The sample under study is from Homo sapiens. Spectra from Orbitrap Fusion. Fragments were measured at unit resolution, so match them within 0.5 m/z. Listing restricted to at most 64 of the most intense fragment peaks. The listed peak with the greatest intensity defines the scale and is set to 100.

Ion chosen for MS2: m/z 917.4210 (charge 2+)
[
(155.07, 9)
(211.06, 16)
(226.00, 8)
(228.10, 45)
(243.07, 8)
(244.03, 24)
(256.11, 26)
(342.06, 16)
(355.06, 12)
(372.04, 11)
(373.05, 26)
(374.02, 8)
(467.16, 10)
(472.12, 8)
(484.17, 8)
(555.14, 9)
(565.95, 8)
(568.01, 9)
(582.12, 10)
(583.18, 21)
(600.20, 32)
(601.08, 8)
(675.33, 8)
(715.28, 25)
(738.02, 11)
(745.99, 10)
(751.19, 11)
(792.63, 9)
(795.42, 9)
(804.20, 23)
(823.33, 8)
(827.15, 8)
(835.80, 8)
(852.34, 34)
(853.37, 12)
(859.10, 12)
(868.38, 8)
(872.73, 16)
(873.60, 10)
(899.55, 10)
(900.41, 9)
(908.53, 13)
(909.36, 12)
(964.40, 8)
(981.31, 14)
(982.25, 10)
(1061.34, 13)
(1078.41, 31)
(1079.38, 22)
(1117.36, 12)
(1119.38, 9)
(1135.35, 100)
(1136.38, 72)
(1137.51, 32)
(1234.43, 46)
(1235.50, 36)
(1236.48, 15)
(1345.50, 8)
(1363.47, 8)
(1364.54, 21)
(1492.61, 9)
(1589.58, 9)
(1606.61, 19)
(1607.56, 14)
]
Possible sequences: {"VQNEEVGPEHDSQETK(+8)": "firm, 99%"}
Calculated mass: 1832.8268 Da; Precursor mass error: +0.4 ppm; Intensity explained: 58%; Backbone bonds with an ion: 10 of 15; Neutral mass: 1832.827 Da; Stretches of unproven order: V1-Q2, E5-V6, D11-E14
Explained peaks: y(1) (155.07), y(2) (256.11), y(6) (715.28), y(7) (852.34), y(8) (981.31), y(9) (1078.41), y(10) (1135.35), y(12) (1363.47), y(13) (1492.61), y(14) (1606.61), b(2) (228.10), b(3) (342.06), b(10) (1119.38), y(9)-NH3 (1061.34), y(10)-H2O (1117.36), y(12)-H2O (1345.50), y(14)-NH3 (1589.58), b(2)-NH3 (211.06), b(5)-H2O (582.12), b(5)-NH3 or y(5)-NH3 (583.18), y(5) or b(5) (600.20), y(11) or b(11) (1234.43), p-H2O++ (908.53), y(8) 13C (982.25), y(9) 13C (1079.38), y(10) 13C (1136.38), y(14) 13C (1607.56)